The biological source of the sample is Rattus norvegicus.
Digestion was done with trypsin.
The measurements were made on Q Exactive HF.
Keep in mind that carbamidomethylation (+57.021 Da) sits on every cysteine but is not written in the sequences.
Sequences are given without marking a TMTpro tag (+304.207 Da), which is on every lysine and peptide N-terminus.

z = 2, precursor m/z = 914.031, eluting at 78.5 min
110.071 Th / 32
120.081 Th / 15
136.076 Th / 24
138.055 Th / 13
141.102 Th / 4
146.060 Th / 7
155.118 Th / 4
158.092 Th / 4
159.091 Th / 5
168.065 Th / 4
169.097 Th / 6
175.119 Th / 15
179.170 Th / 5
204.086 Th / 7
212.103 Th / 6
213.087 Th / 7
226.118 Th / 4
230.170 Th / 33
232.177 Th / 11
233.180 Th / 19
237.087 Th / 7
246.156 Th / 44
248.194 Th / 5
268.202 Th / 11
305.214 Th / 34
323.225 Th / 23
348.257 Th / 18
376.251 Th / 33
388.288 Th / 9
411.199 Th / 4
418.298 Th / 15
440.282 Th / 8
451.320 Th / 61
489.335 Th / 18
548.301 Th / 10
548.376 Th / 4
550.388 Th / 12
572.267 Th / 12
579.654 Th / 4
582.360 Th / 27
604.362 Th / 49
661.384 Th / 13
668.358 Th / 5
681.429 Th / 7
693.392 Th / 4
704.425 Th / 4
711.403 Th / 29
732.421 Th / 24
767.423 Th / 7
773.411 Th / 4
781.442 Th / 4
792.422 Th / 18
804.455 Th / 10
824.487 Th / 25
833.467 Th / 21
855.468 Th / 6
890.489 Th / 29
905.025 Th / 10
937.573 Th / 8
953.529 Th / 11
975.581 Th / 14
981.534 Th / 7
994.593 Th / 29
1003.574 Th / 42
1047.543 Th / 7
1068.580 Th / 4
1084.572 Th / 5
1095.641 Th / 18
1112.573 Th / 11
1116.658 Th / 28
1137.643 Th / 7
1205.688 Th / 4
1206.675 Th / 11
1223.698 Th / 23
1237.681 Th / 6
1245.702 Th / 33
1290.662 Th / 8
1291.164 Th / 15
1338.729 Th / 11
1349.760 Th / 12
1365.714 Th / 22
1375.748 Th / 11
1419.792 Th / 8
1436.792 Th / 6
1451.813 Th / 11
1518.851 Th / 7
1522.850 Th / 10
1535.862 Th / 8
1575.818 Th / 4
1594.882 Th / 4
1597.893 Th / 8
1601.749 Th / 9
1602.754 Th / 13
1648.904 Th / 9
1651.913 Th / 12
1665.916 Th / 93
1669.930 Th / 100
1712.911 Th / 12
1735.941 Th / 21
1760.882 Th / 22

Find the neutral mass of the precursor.
First m/z − 1.00728, then × 2: 1826.047 Da.

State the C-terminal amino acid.
Lysine, i.e. K.

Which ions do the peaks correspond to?
451.32 (y(1)) | 604.36 (b(3)) | 1003.57 (b(7)) | 305.21 (tag ion) | 376.25 (b(1)) | 1245.70 (b(9)) | 711.40 (y(3)) | 994.59 (y(6)) | 890.49 (b(6)) | 1116.66 (b(8)) | 582.36 (y(2)) | 824.49 (y(4)) | 732.42 (b(4)) | 1223.70 (y(8)) | 833.47 (b(5)) | 1095.64 (y(7)) | 348.26 (a(1)) | 489.34 (b(2)) | 975.58 (a(7)) | 1451.81 (y(10)) | 1206.68 (y(8)-NH3) | 1338.73 (y(9)) | 905.03 (parent-H2O++) | 937.57 (y(5)) | 1205.69 (y(8)-H2O) | 704.43 (a(4)) | 693.39 (y(3)-H2O)

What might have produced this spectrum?
ALDQTGLLEMK
Assignment confidence: 99%

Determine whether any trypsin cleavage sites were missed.
No site was missed.

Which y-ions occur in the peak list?
y1, y2, y3, y4, y5, y6, y7, y8, y9 and y10.

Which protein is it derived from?
Protein transport protein SEC23 (Sec23b, A0A8I5ZKS5), residues 353 to 363; number of other genes with the same peptide: 2.

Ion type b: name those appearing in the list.
b1, b2, b3, b4, b5, b6, b7, b8 and b9.